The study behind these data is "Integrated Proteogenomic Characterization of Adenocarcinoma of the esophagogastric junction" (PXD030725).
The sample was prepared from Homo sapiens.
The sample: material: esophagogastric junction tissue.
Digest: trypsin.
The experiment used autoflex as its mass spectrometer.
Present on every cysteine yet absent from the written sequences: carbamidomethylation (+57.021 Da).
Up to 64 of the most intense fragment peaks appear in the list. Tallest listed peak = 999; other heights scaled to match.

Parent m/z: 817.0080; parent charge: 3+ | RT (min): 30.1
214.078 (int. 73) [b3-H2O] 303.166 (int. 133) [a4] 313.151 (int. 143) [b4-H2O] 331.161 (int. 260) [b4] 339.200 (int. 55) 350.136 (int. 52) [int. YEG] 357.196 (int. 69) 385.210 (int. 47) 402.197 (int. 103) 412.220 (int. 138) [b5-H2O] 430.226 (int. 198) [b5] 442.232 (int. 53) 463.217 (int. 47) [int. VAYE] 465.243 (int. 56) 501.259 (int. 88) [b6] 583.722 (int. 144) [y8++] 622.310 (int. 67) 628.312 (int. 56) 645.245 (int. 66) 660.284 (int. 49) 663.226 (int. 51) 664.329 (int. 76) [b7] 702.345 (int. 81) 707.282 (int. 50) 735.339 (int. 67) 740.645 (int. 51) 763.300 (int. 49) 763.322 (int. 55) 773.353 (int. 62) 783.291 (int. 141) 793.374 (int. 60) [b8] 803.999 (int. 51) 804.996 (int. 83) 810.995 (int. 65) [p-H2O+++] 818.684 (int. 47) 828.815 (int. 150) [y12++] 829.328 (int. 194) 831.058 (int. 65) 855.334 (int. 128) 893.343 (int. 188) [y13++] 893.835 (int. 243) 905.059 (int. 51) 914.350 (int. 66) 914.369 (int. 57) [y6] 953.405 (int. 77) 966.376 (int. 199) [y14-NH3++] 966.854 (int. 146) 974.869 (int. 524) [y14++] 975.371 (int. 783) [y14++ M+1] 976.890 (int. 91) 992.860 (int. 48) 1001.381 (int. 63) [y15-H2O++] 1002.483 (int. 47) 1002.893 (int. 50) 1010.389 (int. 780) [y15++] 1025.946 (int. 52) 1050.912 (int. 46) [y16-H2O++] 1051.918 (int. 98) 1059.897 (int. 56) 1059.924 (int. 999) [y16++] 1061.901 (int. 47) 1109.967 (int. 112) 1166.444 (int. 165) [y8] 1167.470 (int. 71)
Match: GSSVVAYEGQSW(diox)HDYCFHCK [less likely, 35%]
Neutral mass: 2448.002 Da